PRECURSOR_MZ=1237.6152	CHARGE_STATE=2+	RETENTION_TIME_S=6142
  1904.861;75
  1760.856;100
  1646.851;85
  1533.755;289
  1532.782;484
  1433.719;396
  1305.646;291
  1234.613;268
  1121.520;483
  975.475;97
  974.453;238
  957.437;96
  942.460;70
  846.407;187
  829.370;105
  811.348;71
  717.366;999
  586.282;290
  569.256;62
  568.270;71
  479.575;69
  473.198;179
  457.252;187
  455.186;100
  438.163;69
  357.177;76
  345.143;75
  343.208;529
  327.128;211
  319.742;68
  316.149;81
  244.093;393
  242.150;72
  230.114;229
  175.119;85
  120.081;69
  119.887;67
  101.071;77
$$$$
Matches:
#1 DQTQLQDIVQALFQEPYNPAR (confidence 99%)
Modifications: none
Mass error: -3.2 ppm
Matched intensity: 86%
Cleavages seen: 16 of 20
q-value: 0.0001
Labelled peaks: y1 175.119, y3 343.208, y4 457.252, y6 717.366, y7 846.407, y8 974.453, y9 1121.520, y10 1234.613, y11 1305.646, y12 1433.719, y13 1532.782, b2 244.093, b3 345.143, b4 473.198, b5 586.282, b7 829.370, b8 942.460, y8-NH3 957.437, b3-H2O 327.128, b4-H2O 455.186, b5-H2O 568.270, b5-NH3 569.256, b7-H2O 811.348, int. QT 230.114, int. QL 242.150, int. LQD 357.177, immonium Q 101.071, immonium F 120.081

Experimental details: Source organism: Drosophila melanogaster. The protease here was trypsin. Instrument: Q Exactive; fragmentation: HCD.